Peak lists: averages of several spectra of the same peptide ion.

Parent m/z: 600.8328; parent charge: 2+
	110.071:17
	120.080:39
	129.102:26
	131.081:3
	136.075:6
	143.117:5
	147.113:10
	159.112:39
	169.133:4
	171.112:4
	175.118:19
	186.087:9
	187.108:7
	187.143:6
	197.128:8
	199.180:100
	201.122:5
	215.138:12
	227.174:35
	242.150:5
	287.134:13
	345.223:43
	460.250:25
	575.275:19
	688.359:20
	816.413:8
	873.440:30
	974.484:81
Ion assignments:
* 199.180 = a2
* 974.484 = y9
* 345.223 = y3
* 227.174 = b2
* 873.440 = y8
* 460.250 = y4
* 688.359 = y6
* 575.275 = y5
* 175.118 = y1
* 287.134 = TGQ internal
* 215.138 = IT internal
* 186.087 = GQ internal
* 816.413 = y7
* 197.128 = IT-H2O internal
* 187.143 = IT-CO internal
* 143.117 = GL-CO internal
* 242.150 = QL internal
* 171.112 = GL internal
Candidate sequences:
1. LITGQLDN[Deamidated]GLR, probability 0.99
Mods: deamidation on N8
Elemental formula: C51H89N15O18
Theoretical neutral mass: 1199.6510 Da
Bond coverage: 8 of 10

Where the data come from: Source species: Escherichia coli. Frag. method: HCD.